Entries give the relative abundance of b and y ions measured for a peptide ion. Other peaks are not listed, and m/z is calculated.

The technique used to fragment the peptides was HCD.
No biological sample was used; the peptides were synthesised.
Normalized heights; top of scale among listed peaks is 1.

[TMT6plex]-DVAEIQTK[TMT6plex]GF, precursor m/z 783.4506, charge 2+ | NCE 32
644.345  1.00 = b4
672.400  0.85 = b8^2+
345.197  0.70 = b1
757.429  0.64 = b5
809.472  0.61 = y5
922.556  0.58 = y6
1122.636  0.57 = y8
681.413  0.54 = y4
885.488  0.53 = b6
444.266  0.50 = b2
700.911  0.47 = b9^2+
1221.704  0.42 = y9
1051.599  0.40 = y7
515.303  0.39 = b3
580.366  0.37 = y3
986.536  0.22 = b7

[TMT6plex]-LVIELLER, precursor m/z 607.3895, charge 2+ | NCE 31
175.119  1.00 = y1
1039.660  0.52 = b7
343.254  0.49 = b1
684.449  0.42 = b4
797.533  0.42 = b5
871.525  0.36 = y7
530.330  0.26 = y4
772.456  0.20 = y6
910.617  0.20 = b6
442.323  0.18 = b2
555.407  0.09 = b3

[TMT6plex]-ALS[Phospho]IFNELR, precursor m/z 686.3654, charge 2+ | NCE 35
288.203  1.00 = y2
175.119  0.61 = y1
301.207  0.41 = b1
414.291  0.32 = b2
791.441  0.24 = y6
678.357  0.21 = y5
531.289  0.11 = y4
1084.528  0.07 = b7
417.246  0.06 = y3
841.442  0.04 = b5
955.485  0.03 = b6
694.374  0.02 = b4
1197.612  0.02 = b8

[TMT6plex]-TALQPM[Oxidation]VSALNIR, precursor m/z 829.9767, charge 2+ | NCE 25
643.398  1.00 = b4
1016.556  0.63 = y9
515.339  0.41 = b3
402.246  0.26 = y3
1144.623  0.22 = b9
331.218  0.19 = b1
175.119  0.15 = y1
1257.707  0.15 = b10
1328.735  0.11 = y12
673.399  0.07 = y6
986.554  0.07 = b7
1484.834  0.04 = b12

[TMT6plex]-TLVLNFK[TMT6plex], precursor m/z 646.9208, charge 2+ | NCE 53
331.218  1.00 = b1
444.302  0.53 = b2
543.370  0.14 = b3
376.276  0.10 = y1
523.344  0.04 = y2
656.454  0.02 = b4
637.387  0.01 = y3
750.471  0.01 = y4

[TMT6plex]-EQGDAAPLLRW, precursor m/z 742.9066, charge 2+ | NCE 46
659.320  1.00 = b4
730.357  0.67 = b5
801.394  0.62 = b6
359.213  0.29 = b1
826.493  0.19 = y7
487.271  0.11 = b2
684.419  0.07 = y5
544.293  0.06 = b3
205.097  0.05 = y1
361.198  0.05 = y2
941.520  0.05 = y8
898.447  0.04 = b7
1011.531  0.04 = b8
1126.600  0.04 = y10
474.282  0.02 = y3